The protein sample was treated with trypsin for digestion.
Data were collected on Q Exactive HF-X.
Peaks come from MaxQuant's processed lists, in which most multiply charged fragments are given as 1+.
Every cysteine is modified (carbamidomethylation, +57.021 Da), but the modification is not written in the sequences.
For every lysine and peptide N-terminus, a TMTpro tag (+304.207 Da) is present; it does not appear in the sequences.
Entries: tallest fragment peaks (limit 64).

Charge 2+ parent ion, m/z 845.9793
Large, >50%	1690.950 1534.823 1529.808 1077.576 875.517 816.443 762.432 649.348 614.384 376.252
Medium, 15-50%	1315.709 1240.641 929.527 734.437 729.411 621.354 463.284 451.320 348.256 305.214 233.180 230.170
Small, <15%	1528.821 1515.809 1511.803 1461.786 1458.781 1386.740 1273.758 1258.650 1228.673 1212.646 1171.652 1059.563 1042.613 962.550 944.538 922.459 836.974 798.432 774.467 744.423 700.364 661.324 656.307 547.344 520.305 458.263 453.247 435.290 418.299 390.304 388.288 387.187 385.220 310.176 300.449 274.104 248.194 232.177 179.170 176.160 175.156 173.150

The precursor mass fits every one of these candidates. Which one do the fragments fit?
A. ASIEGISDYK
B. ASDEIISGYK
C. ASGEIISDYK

(C)
Tally of matched b and y ions: 14 for A, 8 for B and 18 for C.

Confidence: 99%
Peak identities: y1 at 451.32, y2 at 614.38, y3 at 729.41, y4 at 816.44, y5 at 929.53, y6 at 1042.61, y7 at 1171.65, y8 at 1228.67, y9 at 1315.71, b1 at 376.25, b2 at 463.28, b3 at 520.31, b4 at 649.35, b5 at 762.43, b6 at 875.52, b7 at 962.55, b8 at 1077.58, b9 at 1240.64, y4-H2O at 798.43, b5-H2O at 744.42, b7-H2O at 944.54, b8-H2O at 1059.56, a1 at 348.26, a2 at 435.29, a4 at 621.35, a5 at 734.44, a9 at 1212.65, precursor-H2O^2+ at 836.97, precursor at 1690.95, int. SGE at 274.10, int. SGEI at 387.19, cleaved tag at 305.21